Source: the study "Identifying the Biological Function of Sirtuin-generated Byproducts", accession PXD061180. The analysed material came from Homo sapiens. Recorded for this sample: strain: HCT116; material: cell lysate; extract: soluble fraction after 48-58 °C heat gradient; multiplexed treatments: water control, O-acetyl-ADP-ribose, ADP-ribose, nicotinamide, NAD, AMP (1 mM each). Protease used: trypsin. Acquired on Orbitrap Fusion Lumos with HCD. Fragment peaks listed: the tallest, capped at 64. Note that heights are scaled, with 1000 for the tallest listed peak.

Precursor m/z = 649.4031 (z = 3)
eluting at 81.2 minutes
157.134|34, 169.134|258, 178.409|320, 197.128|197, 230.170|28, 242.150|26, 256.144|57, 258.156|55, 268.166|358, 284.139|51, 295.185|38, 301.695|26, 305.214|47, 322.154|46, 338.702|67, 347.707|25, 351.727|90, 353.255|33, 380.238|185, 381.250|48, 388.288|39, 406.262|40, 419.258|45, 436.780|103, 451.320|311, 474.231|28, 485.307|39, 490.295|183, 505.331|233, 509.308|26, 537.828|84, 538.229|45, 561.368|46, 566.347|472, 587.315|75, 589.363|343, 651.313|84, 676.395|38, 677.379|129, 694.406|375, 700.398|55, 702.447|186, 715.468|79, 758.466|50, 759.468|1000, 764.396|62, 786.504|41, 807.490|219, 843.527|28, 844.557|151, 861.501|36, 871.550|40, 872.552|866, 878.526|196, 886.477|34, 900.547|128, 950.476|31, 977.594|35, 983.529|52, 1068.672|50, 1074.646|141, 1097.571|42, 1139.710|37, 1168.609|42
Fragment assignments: 451.32 [y1 +K[+304.2071]]; 566.35 [y2 +D]; 694.41 [y3 +Q]; 347.71 [y3++]; 807.49 [y4 +L]; 878.53 [y5 +A]; 977.59 [y6 +V]; 1074.65 [y7 +P]; 537.83 [y7++]; 419.26 [b1 +[+304.2071]-N]; 490.30 [b2 +A]; 589.36 [b3 +V]; 702.45 [b4 +L]; 759.47 [b5 +G]; 872.55 [b6 +L]; 1068.67 [b8 +PV]; 1139.71 [b9 +A]; 676.40 [y3-H2O]; 677.38 [y3-NH3]; 338.70 [y3-H2O++]; 861.50 [y5-NH3]; 561.37 [a3]; 844.56 [a6]; 169.13 [internal PV-CO]; 197.13 [internal PV]; 242.15 [internal LQ]; 268.17 [internal GLP]; 381.25 [internal LGLP]; 509.31 [internal PVALQ]; 305.21 [intact tag]
First choice: [+304.2071]-NAVLGLPVALQDK[+304.2071]
Estimated confidence: 99%
Modifications: a TMTpro tag on the N-terminus and a TMTpro tag on K13
Calculated mass: 1945.1857 Da
Mass error: +0.9 ppm
Explained intensity: 72%
Bond coverage: 12 of 12
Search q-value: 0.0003
Neutral mass: 1945.187 Da
Apparently also in the isolation window: [+304.2071]-TVPIAGGPWLITDM[+15.9949]R [z=3] - 322.15 [y2]; 505.33 [b2]; 538.23 [y4]; 651.31 [y5]; 715.47 [b4]; 764.40 [y6]; 786.50 [b5]; 843.53 [b6]; 900.55 [b7]; 950.48 [y7]